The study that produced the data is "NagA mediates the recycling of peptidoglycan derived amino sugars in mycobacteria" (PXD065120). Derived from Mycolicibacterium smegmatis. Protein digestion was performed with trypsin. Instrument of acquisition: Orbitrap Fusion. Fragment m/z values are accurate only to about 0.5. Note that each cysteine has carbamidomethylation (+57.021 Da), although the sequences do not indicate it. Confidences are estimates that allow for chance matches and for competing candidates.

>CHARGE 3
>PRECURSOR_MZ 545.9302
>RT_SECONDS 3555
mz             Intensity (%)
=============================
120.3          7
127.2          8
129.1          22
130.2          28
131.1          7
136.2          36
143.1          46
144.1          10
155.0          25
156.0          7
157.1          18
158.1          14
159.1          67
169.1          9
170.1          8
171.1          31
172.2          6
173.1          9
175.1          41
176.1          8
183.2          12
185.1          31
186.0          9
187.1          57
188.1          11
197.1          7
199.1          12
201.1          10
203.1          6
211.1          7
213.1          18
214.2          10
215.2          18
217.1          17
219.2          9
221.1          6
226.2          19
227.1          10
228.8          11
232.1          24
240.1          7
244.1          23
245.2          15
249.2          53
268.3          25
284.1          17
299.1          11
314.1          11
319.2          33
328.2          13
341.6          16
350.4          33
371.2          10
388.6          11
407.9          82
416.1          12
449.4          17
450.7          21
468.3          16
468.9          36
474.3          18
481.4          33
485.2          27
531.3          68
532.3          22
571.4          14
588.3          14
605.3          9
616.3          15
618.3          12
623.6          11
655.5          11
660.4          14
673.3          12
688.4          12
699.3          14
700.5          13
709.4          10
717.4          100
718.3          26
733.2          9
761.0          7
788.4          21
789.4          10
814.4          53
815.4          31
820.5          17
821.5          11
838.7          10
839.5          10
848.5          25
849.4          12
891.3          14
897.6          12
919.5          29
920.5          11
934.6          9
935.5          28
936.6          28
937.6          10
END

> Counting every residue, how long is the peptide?
Number of residues: 14.

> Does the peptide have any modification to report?
No, there is none to report.

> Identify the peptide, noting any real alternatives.
- RVDNMTMAWGLEGR | 99%

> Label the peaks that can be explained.
159.1 is immonium W, 175.1 is y1, 232.1 is y2, 371.2 is b3, 468.3 is b4-NH3, 474.3 is y4, 485.2 is b4, 531.3 is y5, 532.3 is y5 iso1, 616.3 is b5, 699.3 is b6-H2O or y6-H2O, 717.4 is y6 or b6, 788.4 is y7, 789.4 is y7 iso1, 848.5 is b7, 849.4 is b7 iso1, 919.5 is y8 or b8

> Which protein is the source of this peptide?
asparagine synthase (glutamine-hydrolyzing) (MSMEI_2532, I7FBU9), residues 464 to 477.

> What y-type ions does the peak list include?
y1, y2, y4, y5 and y7.